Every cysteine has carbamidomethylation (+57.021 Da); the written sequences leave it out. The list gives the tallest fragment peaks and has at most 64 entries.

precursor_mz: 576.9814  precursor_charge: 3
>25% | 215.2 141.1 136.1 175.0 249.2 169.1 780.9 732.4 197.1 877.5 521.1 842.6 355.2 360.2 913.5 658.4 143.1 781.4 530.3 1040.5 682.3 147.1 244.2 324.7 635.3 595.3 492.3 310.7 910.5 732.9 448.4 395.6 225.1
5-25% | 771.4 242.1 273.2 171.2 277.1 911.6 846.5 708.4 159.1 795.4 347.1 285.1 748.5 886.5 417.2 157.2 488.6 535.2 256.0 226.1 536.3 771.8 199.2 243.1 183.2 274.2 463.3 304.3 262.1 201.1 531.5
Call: PAPPSAASHAALQLLER
Est. probability: 99%
Other candidates: none in contention
Modifications: none; Matched intensity: 29%; Protein match: UDP-N-acetylglucosamine--peptide N-acetylglucosaminyltransferase SPINDLY (AB1Y20_021914, A0AB34JFK9); Residues: 54-70; Protein's organism: Prymnesium parvum
Ions assigned: a2 141.1; y1 175.0; b2 169.1; y15 2+ 780.9; y14 2+ 732.4; b6 or y15 3+ 521.1; y7 842.6; y8 913.5; y5 658.4; y4 530.3; y6 771.4; y3 417.2; y2 304.3; y4 13C 531.5

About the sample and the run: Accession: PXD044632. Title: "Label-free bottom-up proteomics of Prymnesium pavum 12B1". Biological source: Prymnesium parvum. The sample: strain: 12B1; material: lyophilized cell pellet; extract: tryptic peptides (urea/SDS lysate). enzyme=trypsin. Spectra were acquired by HCD fragmentation; the instrument was Orbitrap Fusion. Expect fragment mass errors of up to 0.5 m/z.